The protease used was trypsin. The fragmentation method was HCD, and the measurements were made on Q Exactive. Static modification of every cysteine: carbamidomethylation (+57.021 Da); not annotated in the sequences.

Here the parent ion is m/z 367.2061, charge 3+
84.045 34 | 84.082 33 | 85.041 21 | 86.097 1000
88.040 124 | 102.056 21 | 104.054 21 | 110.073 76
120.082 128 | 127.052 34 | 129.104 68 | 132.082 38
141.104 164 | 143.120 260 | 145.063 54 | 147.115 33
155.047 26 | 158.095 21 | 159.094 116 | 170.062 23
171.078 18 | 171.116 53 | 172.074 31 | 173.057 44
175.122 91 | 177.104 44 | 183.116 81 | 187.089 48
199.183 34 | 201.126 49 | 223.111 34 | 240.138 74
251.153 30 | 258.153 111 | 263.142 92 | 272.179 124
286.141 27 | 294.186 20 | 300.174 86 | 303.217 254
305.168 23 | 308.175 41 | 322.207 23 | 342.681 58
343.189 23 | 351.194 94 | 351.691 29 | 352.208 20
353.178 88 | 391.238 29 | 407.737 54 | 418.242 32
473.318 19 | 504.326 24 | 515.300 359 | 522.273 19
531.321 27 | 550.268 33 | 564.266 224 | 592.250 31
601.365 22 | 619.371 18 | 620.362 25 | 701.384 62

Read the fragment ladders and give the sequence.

The precursor appears at m/z 367.2061 with charge 3+; its neutral mass is 1098.596 Da.

y series | from C-terminus | start H2O + H+ (19.018):
y1 175.122: +156.104 = R
y2 303.217: +128.095 = K
y3 418.242: +115.025 = D
y4 515.300: +97.058 = P
y5 701.384: +186.084 = W
Difference between MH+ and the last y ion: 398.22 = a gap of unknown composition

With a proton (1.007) as the starting point, the b ladder from the N-terminus reads:
b2 173.057: +172.050 = maybe D + G; order not shown
b3 286.141: +113.084 = L/I

The complement of y 701.384 lies 113.09 from b 286.141: L/I

Putting the steps together: <172.050>LLWPDKR. This is not a full sequence. Leu and Ile weigh the same, so both are written L.

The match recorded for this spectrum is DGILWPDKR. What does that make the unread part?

DG weighs 172.048, for the gap of 172.050.
Peptide mass: 1098.582 Da (calculated).

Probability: 0.99
Explained peaks: 84.082 -> imm K-NH3, 86.097 -> imm L/I, 88.040 -> a1, 143.120 -> GI-CO internal, 145.063 -> a2, 155.047 -> b2-H2O, 158.095 -> y1-NH3, 159.094 -> imm W, 171.116 -> GI internal, 173.057 -> b2, 175.122 -> y1, 258.153 -> y4^2, 272.179 -> LW-CO internal, 286.141 -> b3, 300.174 -> LW internal, 303.217 -> y2, 342.681 -> y5-NH3^2, 351.194 -> y5^2, 407.737 -> y6^2, 418.242 -> y3, 515.300 -> y4, 701.384 -> y5